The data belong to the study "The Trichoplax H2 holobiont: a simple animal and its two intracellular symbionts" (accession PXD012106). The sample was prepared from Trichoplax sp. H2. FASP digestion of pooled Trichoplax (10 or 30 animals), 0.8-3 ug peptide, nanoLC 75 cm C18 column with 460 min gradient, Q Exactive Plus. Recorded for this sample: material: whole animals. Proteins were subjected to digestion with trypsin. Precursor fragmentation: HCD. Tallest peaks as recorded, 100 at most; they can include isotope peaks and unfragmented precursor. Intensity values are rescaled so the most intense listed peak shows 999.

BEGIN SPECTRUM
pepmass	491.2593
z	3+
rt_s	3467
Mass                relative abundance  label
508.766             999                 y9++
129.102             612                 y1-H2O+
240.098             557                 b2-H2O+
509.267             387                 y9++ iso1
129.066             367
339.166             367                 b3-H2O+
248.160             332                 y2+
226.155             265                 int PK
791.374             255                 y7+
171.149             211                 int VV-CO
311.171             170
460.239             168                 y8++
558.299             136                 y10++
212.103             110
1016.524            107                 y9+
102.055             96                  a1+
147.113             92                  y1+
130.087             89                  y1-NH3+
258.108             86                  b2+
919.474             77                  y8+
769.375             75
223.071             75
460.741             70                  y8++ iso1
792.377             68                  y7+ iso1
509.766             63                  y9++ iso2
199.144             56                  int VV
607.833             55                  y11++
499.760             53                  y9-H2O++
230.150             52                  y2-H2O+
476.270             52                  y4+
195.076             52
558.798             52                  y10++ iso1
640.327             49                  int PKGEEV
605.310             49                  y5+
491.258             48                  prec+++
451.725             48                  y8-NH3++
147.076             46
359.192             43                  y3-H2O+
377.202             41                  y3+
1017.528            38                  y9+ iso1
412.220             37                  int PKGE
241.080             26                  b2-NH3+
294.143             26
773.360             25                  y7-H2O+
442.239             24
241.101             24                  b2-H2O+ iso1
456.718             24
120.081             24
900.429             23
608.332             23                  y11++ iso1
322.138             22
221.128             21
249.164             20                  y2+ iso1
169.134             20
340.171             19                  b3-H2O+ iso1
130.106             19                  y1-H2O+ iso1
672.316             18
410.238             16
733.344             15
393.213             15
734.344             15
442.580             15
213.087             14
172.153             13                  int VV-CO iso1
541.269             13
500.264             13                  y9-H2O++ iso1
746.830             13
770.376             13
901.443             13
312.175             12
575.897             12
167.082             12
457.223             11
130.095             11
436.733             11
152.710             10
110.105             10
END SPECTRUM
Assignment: EQVVPKGEEVETK
Confidence in the match: almost certain, 99%
Mods: none
Formula: C63H106N16O24
Matched intensity: 82%
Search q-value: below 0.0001
Protein: Large ribosomal subunit protein uL22 (TRIADDRAFT_37007, B3RI23)
Measured neutral mass: 1470.756 Da
Order taken from the database: E1-Q2, G7-E8